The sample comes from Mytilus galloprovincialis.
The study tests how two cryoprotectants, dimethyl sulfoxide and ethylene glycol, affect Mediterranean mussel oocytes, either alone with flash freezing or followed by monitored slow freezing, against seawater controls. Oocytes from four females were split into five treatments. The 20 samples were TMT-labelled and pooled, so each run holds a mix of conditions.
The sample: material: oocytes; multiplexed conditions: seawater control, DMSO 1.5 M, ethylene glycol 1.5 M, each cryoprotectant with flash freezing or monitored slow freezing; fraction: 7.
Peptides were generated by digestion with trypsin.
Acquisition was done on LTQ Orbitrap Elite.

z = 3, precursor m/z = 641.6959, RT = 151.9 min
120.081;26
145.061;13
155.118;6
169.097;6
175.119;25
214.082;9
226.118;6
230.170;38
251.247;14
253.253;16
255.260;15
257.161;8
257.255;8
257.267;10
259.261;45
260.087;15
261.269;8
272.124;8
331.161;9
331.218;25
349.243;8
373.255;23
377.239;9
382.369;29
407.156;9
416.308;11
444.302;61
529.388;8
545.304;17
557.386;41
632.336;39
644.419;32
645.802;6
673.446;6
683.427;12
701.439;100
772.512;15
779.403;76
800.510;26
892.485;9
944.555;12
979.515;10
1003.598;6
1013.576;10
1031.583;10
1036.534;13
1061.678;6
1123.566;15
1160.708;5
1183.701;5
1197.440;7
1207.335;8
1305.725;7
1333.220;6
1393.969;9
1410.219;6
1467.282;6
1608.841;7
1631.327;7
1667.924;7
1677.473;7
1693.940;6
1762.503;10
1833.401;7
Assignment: [+229.1629]-TIISGVSGSIFSGDVVR (99%)
Chemical formula: C82[13C]4H144N21[15N]O27
Precursor mass error: -0.9 ppm
Matched intensity: 70%
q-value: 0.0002
Precursor neutral mass: 1922.066 Da
Stretches of unproven order: G13-D14
Ions assigned:
701.439  b5+
779.403  y7+
444.302  b2+
557.386  b3+
632.336  y6+
230.170  intact tag
644.419  b4+
120.081  imm F
800.510  b6+
175.119  y1+
331.218  b1+
373.255  y3+
545.304  y5+
1123.566  y11+
772.512  a6+
260.087  int. SGD
1036.534  y10+
145.061  int. SG
683.427  b5-H2O+
944.555  b8+
416.308  a2+
1031.583  b9+
979.515  y9+
1013.576  b9-H2O+
892.485  y8+
331.161  int. SGVS
407.156  int. FSGD
529.388  a3+
257.161  y2-NH3+
272.124  int. GDV
1003.598  a9+
673.446  a5+